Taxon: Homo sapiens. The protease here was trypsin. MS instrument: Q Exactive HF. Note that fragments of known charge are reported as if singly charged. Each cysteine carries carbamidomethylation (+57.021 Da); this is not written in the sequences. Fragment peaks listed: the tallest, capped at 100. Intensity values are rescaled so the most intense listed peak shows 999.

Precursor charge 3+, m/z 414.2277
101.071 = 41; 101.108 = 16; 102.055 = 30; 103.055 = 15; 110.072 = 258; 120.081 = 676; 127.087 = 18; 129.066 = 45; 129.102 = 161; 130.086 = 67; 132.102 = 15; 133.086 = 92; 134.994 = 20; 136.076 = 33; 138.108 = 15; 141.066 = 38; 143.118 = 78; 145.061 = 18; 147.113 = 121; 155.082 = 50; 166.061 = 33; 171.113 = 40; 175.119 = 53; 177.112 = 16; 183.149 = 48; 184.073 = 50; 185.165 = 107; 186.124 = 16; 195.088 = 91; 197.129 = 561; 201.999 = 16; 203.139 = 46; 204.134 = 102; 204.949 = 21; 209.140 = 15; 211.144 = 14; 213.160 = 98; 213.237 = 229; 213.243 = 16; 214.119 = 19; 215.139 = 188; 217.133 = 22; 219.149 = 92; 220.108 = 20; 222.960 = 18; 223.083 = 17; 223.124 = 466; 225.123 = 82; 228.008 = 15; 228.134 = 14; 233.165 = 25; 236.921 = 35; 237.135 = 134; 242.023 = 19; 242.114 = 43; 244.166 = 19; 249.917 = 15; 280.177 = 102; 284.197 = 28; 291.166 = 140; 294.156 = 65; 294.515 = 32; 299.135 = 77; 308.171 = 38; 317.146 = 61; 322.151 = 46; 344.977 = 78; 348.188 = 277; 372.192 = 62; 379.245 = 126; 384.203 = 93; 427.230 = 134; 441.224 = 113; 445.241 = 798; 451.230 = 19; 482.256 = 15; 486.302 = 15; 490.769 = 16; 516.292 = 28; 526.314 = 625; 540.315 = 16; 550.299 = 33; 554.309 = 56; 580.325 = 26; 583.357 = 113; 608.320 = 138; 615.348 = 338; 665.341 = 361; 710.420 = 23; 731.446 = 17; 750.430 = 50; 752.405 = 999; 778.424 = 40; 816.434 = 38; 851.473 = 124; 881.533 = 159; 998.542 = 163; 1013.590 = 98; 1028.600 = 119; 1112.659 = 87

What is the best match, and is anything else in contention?
1. ELFVHGLPGSGK - near certain

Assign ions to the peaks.
  101.108 imm(K)
  102.055 a1
  110.072 imm(H)
  120.081 imm(F)
  127.087 int PG-CO
  129.102 y1-H2O
  130.086 y1-NH3
  143.118 int GL-CO
  145.061 int GS
  147.113 y1
  155.082 int PG
  171.113 int GL
  183.149 int LP-CO
  186.124 y2-H2O
  195.088 int HG
  204.134 y2
  209.140 int VH-CO
  211.144 int LP
  214.119 y5-H2O²⁺
  215.139 a2
  223.124 y5²⁺
  225.123 b2-H2O
  237.135 int VH
  242.114 int PGS
  291.166 y3
  294.156 int VHG
  299.135 int PGSG
  308.171 int HGL
  348.188 y4
  372.192 b3-H2O
  384.203 int FVH
  427.230 y5-H2O
  441.224 int FVHG
  445.241 y5
  490.769 y10-H2O²⁺
  540.315 y6-H2O
  608.320 b5-H2O
  615.348 y7
  665.341 b6-H2O
  752.405 y8
  778.424 b7-H2O
  851.473 y9
  998.542 y10

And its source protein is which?
Schlafen family member 5 (SLFN5, Q08AF3), residues 573 to 584; number of other genes with the same peptide: 2.

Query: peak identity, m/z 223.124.
m/z 223.124 is labelled y5²⁺, which refers to the last 5 residues (PGSGK), charge 2+.